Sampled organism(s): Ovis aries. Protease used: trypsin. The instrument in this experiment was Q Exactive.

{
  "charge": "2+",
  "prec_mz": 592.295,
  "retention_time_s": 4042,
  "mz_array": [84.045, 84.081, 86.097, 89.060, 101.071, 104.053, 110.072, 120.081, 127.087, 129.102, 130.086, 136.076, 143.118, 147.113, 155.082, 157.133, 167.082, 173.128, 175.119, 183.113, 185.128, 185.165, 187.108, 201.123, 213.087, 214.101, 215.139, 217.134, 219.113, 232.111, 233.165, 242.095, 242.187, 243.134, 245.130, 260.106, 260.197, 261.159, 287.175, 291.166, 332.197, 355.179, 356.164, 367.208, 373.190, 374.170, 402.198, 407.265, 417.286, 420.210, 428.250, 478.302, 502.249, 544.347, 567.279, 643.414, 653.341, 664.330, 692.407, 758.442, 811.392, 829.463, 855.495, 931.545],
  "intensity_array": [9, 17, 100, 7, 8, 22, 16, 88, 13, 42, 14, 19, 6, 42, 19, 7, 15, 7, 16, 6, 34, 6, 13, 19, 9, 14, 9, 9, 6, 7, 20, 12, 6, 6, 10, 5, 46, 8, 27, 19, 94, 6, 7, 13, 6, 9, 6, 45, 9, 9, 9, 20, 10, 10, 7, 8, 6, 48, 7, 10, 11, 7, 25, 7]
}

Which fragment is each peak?
84.045 = imm. E-H2O | 84.081 = imm. K-NH3 | 86.097 = imm. L/I | 101.071 = a1 | 104.053 = imm. M | 120.081 = imm. F | 129.102 = y1-H2O | 130.086 = y1-NH3 | 147.113 = y1 | 187.108 = y2-NH3 | 232.111 = a2 | 242.095 = b2-H2O | 260.106 = b2 | 291.166 = y3 | 355.179 = b3-H2O | 356.164 = b3-NH3 | 373.190 = b3 | 374.170 = int. PFE | 402.198 = y4-H2O | 420.210 = y4 | 502.249 = b4-H2O | 567.279 = y5 | 664.330 = y6 | 811.392 = y7

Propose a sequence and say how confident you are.
- QMLFPFESGK: confident

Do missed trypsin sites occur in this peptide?
No site was missed.

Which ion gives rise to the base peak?
Assignment for m/z 86.097: imm. L/I, i.e. the immonium ion of leucine or isoleucine.

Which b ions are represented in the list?
b2 and b3.

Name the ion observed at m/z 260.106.
The ion b2 gives the peak at m/z 260.106; it corresponds to the first 2 residues (QM), charge 1+.